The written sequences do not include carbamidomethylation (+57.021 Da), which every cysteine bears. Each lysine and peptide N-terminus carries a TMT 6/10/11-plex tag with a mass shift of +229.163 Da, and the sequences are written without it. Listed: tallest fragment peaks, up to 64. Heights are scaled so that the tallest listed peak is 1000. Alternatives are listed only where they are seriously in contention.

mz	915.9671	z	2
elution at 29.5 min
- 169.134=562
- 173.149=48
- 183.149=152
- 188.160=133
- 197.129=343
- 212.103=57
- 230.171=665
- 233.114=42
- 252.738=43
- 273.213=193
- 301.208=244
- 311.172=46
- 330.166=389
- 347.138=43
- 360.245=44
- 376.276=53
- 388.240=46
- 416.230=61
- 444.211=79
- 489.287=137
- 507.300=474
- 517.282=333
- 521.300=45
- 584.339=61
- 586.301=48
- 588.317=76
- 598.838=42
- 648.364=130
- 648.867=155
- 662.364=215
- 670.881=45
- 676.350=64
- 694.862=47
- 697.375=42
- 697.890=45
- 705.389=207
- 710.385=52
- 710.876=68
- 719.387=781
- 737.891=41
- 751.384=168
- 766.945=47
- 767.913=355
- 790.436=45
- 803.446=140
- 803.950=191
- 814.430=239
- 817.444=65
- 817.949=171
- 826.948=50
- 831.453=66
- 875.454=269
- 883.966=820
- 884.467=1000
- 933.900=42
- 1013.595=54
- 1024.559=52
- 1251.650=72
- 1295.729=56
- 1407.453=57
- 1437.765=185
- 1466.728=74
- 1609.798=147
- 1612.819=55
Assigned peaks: y2 +VD 233.114, y3 +P 330.166, y4 +N 444.211, b1 +A 301.208, b2 +S 388.240, b3 +E 517.282, b4 +A 588.317, b6 +SR 831.453, b8^2 +PI 521.300, b12^2 751.384, y14-CH4SO 1466.728, b6-NH3 814.430, b8-NH3 1024.559, b9-NH3^2 586.301, b12-CH4SO 1437.765, a1 273.213, a2 360.245, a3 489.287, prec-CH4SO^2 883.966, internal NPV 311.172, internal M[+15.9949]AQ 347.138, intact tag 230.171, prec-CH4SO^2+i 884.467
Best match: ASEASRPIM[+15.9949]AQNPVD
Probability correct: 99%
PTMs: oxidation on M9 | Theoretical neutral mass: 1829.9145 Da | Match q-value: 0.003 | Protein: Titin (Ttn, A2ASS6) | Stretches of unproven order: S5-R6, P7-I8, M9-Q11, V14-D15

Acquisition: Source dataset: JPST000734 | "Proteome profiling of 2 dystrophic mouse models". Source organism: Mus musculus. Experimental condition: strain: C57BL/6 background; material: tibialis anterior muscle; health: mixed: healthy and Duchenne muscular dystrophy models; time: 16 weeks of age; multiplexed genotypes: wild type, mdx, mdx52 (3 mice each); fraction: IEF fraction 53. Proteins were digested with trypsin. Peptides were fragmented with HCD and the spectra were recorded on Q Exactive.